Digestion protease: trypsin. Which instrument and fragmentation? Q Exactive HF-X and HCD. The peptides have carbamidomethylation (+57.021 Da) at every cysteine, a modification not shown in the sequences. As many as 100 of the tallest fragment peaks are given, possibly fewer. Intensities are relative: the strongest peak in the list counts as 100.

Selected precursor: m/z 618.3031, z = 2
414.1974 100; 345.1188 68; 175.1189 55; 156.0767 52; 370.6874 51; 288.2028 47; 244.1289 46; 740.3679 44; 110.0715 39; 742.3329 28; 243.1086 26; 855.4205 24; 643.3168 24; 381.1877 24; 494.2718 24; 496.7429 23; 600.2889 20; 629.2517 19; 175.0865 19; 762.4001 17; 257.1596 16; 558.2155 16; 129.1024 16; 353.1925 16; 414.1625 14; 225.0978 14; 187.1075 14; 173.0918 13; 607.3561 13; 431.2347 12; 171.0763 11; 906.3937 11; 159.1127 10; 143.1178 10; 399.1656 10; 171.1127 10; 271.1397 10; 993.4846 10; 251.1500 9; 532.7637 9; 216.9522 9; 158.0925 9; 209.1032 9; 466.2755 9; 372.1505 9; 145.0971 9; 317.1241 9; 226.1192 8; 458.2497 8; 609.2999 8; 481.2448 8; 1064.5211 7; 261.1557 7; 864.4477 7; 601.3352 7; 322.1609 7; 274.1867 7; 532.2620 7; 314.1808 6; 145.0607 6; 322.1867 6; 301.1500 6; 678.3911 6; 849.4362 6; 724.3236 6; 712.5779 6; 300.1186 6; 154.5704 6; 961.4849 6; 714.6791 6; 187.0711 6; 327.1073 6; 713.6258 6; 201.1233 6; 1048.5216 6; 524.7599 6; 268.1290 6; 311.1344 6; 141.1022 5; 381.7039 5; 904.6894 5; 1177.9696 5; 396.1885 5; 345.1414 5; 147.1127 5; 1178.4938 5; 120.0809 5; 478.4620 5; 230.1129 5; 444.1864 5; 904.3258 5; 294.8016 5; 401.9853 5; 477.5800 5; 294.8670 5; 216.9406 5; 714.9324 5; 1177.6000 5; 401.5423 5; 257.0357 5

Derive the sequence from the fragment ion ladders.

At charge 2+, a precursor m/z of 618.3031 gives a neutral mass of 1234.592 Da.

y ladder, starting at 19.018 for water plus a proton, read from the C-terminus:
y1 156.0767: +137.0589 = H
y2 243.1086: +87.0319 = S
y3 372.1505: +129.0419 = E
y 558.2155: +186.0650 = a gap (could be W, or A + D, or E + G, in either order)
y 629.2517: +71.0362 = A
y 742.3329: +113.0812 = L/I
y 855.4205: +113.0876 = L/I
The whole peptide (MH+) lies 380.18 above the last y ion, matching a gap, left open

Beginning at a proton (1.007), read the b ions from the N-terminus:
b2 173.0918: +172.0845 = a gap (could be A + T, in either order)
b3 244.1289: +71.0371 = A
b4 381.1877: +137.0588 = H
b5 494.2718: +113.0841 = L/I
b6 607.3561: +113.0843 = L/I
b7 678.3911: +71.0350 = A

So far the sequence reads {172.0845}AHLLA{186.0650}ESH, with masses in place of the unread parts. L = Leu or Ile.

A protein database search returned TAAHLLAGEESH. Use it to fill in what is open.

172.0845 Da is TA, whose residues add up to 172.085.
186.0650 Da is GE, whose residues add up to 186.064.
Peptide mass: 1234.594 Da (calculated).

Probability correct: 99%
Fragment matches: 156.0767 y1, 243.1086 y2, 372.1505 y3, 558.2155 y5, 629.2517 y6, 742.3329 y7, 855.4205 y8, 496.7429 y9(2+), 532.2620 y10(2+), 173.0918 b2, 244.1289 b3, 381.1877 b4, 494.2718 b5, 607.3561 b6, 678.3911 b7, 225.0978 y2-18, 724.3236 y7-18, 226.1192 b3-18, 145.0971 a2, 353.1925 a4, 466.2755 a5, 609.2999 precursor-18(2+), 322.1867 int(AHL), 110.0715 Imm-H